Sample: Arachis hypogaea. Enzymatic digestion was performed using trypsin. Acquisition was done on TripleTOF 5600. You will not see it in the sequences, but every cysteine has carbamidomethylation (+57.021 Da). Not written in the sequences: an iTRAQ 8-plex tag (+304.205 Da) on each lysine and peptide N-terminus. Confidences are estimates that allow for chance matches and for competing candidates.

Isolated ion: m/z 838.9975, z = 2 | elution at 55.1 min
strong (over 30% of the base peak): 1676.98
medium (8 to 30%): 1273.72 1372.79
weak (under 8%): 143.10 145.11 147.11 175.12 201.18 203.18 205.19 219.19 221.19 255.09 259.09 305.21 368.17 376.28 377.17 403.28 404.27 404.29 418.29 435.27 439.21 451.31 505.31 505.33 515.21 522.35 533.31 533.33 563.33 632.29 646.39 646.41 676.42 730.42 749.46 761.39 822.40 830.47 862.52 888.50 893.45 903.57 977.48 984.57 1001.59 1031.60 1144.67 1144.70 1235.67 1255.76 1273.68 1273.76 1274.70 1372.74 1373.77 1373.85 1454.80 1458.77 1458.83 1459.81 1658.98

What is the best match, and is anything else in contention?
VELQNLIQFLR (99%)

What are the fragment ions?
175.12	y1
305.21	cleaved tag
376.28	a1
435.27	y3
505.33	a2
533.33	b2
563.33	y4
646.41	b3
676.42	y5
830.47	prec-NH3++
888.50	b5
984.57	b6-NH3
1001.59	b6
1031.60	y8
1144.70	y9
1273.72	y10
1372.79	b9-NH3

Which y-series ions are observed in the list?
y1, y3, y4, y5, y8, y9 and y10.